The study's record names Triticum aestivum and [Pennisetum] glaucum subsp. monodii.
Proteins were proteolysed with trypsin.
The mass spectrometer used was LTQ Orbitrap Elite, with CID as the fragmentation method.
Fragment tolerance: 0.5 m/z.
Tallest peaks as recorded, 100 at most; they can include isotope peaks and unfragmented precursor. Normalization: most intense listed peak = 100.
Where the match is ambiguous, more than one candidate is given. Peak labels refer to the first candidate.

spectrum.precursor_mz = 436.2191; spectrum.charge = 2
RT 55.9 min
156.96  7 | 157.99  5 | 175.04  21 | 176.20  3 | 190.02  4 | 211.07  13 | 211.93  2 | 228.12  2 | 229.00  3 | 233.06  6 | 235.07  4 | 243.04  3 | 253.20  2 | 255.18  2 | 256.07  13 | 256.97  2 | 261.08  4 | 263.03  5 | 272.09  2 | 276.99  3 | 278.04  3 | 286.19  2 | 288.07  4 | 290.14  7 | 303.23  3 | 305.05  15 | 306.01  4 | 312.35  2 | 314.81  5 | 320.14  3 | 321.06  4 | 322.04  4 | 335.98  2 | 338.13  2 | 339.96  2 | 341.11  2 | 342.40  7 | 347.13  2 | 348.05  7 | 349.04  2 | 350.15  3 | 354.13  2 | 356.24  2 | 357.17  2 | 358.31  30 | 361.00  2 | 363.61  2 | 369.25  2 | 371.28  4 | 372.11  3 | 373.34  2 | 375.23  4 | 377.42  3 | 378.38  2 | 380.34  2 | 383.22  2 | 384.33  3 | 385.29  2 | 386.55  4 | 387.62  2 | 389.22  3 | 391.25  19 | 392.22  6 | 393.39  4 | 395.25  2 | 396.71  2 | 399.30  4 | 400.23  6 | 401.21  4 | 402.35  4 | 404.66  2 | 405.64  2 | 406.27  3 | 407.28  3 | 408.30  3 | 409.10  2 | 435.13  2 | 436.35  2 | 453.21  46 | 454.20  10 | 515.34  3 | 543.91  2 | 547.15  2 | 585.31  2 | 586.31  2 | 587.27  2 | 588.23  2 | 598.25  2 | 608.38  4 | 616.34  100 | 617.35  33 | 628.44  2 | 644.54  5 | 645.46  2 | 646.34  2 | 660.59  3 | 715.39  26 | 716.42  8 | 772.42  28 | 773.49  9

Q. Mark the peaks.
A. 175.04 y1, 256.07 b3, 290.14 y2, 358.31 y5 2+, 391.25 a4, 453.21 y3, 454.20 y3 M+1, 616.34 y4, 617.35 y4 M+1, 715.39 y5, 716.42 y5 M+1, 772.42 y6, 773.49 y6 M+1

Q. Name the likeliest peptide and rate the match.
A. {"VGVYYDR": "99%"}

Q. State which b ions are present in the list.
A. b3.